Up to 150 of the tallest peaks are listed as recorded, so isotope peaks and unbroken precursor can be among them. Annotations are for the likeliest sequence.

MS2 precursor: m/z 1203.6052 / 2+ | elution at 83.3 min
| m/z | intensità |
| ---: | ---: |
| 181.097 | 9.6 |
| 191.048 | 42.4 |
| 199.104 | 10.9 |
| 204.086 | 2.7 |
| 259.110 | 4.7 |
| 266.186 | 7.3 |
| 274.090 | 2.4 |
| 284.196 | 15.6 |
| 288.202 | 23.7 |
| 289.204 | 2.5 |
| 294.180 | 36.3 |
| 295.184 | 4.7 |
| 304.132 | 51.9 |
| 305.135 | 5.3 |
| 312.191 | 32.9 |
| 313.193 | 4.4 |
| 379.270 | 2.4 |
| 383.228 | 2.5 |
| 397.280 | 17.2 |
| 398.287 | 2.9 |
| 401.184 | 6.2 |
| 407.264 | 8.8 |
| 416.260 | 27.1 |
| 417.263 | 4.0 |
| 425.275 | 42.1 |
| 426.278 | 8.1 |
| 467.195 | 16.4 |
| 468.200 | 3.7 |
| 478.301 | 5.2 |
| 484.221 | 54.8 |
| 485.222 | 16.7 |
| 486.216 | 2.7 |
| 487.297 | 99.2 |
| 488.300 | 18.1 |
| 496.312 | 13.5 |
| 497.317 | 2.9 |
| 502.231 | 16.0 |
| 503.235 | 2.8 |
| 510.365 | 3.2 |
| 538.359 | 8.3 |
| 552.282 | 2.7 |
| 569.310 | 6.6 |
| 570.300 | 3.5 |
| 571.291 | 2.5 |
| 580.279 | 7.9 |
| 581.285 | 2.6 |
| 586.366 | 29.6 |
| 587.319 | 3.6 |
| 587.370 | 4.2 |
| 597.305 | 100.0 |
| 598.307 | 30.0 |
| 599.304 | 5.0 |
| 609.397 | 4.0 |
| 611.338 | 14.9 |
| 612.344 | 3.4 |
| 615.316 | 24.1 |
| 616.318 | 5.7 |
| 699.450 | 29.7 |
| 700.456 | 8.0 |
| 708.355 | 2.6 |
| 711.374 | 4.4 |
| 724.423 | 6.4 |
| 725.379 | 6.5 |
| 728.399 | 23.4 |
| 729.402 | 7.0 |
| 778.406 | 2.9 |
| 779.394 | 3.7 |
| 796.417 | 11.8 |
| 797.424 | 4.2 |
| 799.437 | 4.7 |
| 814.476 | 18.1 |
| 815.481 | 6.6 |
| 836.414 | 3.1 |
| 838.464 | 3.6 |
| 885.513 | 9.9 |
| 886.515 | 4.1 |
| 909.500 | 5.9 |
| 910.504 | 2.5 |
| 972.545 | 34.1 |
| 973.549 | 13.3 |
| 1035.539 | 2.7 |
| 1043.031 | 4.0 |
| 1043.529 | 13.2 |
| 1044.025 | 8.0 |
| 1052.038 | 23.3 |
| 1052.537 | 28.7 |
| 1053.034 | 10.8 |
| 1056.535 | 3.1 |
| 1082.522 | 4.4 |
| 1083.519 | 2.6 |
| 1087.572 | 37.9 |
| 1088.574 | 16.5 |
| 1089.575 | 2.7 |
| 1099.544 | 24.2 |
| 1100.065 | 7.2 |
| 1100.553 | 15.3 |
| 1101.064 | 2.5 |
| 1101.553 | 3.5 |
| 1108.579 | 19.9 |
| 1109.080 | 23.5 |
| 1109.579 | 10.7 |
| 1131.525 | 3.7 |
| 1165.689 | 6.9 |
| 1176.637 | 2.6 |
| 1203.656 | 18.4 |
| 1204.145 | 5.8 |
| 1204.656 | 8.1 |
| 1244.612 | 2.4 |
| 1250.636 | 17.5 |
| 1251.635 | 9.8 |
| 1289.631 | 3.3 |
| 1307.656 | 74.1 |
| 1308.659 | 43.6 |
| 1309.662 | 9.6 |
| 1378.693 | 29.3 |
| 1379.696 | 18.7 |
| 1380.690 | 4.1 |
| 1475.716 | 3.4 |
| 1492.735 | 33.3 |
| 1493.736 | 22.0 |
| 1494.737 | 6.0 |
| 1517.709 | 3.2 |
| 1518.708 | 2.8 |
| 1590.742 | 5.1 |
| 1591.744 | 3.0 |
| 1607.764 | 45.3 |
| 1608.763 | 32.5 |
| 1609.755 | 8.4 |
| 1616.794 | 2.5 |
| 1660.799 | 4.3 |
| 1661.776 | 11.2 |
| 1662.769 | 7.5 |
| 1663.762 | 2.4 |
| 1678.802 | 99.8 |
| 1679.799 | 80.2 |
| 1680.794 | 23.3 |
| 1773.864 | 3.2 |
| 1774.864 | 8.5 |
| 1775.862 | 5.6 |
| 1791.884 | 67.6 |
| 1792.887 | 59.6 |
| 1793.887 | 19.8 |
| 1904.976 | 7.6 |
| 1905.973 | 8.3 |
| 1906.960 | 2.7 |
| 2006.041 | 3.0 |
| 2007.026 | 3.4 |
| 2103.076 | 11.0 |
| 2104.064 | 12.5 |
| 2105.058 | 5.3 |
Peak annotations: y2 288.202 | y3 416.260 | y4 487.297 | y5 586.366 | y6 699.450 | y7 814.476 | y8 885.513 | y9 972.545 | y10 1087.572 | y11 1250.636 | y12 1307.656 | y13 1378.693 | y14 1492.735 | y15 1607.764 | y16 1678.802 | y17 1791.884 | y18 1904.976 | y20 2103.076 | y20++ 1052.038 | y21++ 1108.579 | b1 191.048 | b2 304.132 | b3 401.184 | b4 502.231 | b5 615.316 | b6 728.399 | b7 799.437 | b10 1099.544 | y14-NH3 1475.716 | y15-NH3 1590.742 | y16-H2O 1660.799 | y16-NH3 1661.776 | y17-H2O 1773.864 | y17-NH3 1774.864 | y20-H2O++ 1043.031 | y20-NH3++ 1043.529 | y21-NH3++ 1100.065 | b4-H2O 484.221 | b5-H2O 597.305 | b10-CH4SO 1035.539 | b10-NH3 1082.522 | a5 587.319 | int. LVA 284.196 | int. LPT-H2O 294.180 | int. LPT 312.191 | int. LPTI 425.275 | int. PTIIA 496.312 | int. PTIIAD 611.338 | y2 isotope 289.204 | int. LPT-H2O isotope 295.184 | b2 isotope 305.135 | int. LPT isotope 313.193 | y3 isotope 417.263 | int. LPTI isotope 426.278 | b4-H2O isotope 485.222 | y4 isotope 488.300 | int. PTIIA isotope 497.317 | b4 isotope 503.235 | y5 isotope 587.370 | b5-H2O isotope 598.307 | int. PTIIAD isotope 612.344 | b5 isotope 616.318 | y6 isotope 700.456 | b6 isotope 729.402 | y7 isotope 815.481 | y8 isotope 886.515 | y9 isotope 973.549 | y20-NH3++ isotope 1044.025 | y20++ isotope 1052.537 | y20++ 2nd isotope 1053.034 | b10-NH3 isotope 1083.519 | y10 isotope 1088.574 | y10 2nd isotope 1089.575 | b10 isotope 1100.553 | b10 2nd isotope 1101.553 | y21++ isotope 1109.080 | y21++ 2nd isotope 1109.579 | y11 isotope 1251.635 | y12 isotope 1308.659 | y12 2nd isotope 1309.662 | y13 isotope 1379.696 | y13 2nd isotope 1380.690 | y14 isotope 1493.736 | y14 2nd isotope 1494.737 | y15-NH3 isotope 1591.744 | y15 isotope 1608.763 | y15 2nd isotope 1609.755 | y16-NH3 isotope 1662.769 | y16-NH3 2nd isotope 1663.762 | y16 isotope 1679.799 | y16 2nd isotope 1680.794 | y17-NH3 isotope 1775.862 | y17 isotope 1792.887 | y17 2nd isotope 1793.887 | y18 isotope 1905.973 | y20 isotope 2104.064 | y20 2nd isotope 2105.058
Sequence: (carb)-M(ox)LPTIIADNAGYDSADLVAQLR
Estimated confidence: confident
Precursor error: +2.6 ppm | Backbone bonds with an ion: 20 of 21 | From protein: T-complex protein 1 subunit beta (CCT2, P78371) | Residues: 445-466 | Observed mass: 2405.196 Da

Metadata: Derived from Homo sapiens. The protease used was trypsin. The fragmentation method was HCD.